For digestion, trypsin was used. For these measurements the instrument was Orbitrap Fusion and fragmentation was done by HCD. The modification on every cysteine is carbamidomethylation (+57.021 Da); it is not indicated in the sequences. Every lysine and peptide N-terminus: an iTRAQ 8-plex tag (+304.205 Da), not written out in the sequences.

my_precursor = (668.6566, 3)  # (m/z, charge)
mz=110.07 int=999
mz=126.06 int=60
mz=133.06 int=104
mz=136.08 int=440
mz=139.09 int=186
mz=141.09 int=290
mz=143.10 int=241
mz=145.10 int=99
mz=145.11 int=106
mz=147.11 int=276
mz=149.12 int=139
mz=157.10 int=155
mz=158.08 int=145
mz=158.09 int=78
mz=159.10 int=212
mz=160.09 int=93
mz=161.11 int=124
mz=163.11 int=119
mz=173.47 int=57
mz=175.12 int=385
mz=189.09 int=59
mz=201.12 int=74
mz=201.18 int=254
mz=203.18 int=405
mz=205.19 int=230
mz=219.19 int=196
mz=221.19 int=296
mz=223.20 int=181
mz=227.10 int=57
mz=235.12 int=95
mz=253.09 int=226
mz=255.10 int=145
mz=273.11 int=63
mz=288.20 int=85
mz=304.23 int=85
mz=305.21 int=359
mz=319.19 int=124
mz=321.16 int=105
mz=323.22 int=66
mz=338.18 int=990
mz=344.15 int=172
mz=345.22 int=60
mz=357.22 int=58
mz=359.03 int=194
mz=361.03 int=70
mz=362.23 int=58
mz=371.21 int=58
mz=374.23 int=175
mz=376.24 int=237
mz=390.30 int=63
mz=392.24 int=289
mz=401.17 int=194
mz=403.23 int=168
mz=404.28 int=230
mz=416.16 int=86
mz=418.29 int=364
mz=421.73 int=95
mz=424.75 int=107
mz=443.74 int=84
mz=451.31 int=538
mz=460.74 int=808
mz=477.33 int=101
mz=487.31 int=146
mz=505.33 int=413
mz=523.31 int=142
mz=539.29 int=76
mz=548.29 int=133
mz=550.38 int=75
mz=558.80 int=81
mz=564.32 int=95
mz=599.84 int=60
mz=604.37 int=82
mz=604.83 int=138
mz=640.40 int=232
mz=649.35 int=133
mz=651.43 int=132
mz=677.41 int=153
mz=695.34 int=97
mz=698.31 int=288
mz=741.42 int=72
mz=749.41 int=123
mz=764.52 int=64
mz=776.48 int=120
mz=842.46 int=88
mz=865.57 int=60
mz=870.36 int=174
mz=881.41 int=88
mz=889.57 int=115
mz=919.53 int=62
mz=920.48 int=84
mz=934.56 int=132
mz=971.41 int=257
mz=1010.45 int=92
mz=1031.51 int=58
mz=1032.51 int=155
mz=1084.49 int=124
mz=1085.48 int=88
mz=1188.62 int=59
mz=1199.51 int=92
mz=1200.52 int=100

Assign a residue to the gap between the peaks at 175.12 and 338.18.
Peak-to-peak difference 163.06; matches tyrosine (Y), residue mass 163.06.

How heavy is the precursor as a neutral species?
By the relation M = (m/z − 1.00728) × 3, M is 2002.948 Da.

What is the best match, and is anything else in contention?
SLYHDITGDTSGDYR - 99%

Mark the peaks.
175.12 is y1, 338.18 is y2, 698.31 is y6, 870.36 is y8, 971.41 is y9, 1084.49 is y10, 1199.51 is y11, 392.24 is b1, 505.33 is b2, 403.23 is b4++, 920.48 is b5, 460.74 is b5++, 158.09 is y1-NH3, 321.16 is y2-NH3, 487.31 is b2-H2O, 558.80 is b7-H2O++, 695.34 is b10-H2O++, 477.33 is a2, 640.40 is a3, 416.16 is internal YHD, 110.07 is Imm-H, 136.08 is Imm-Y, 1200.52 is y11 13C

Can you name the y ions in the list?
y1, y2, y6, y8, y9, y10 and y11.

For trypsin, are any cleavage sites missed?
No, none.

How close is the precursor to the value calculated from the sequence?
Taking 668.6586 as the calculated m/z, the error equals -3.0 ppm.

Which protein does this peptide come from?
Annexin (A0A480XZU6), residues 559 to 573.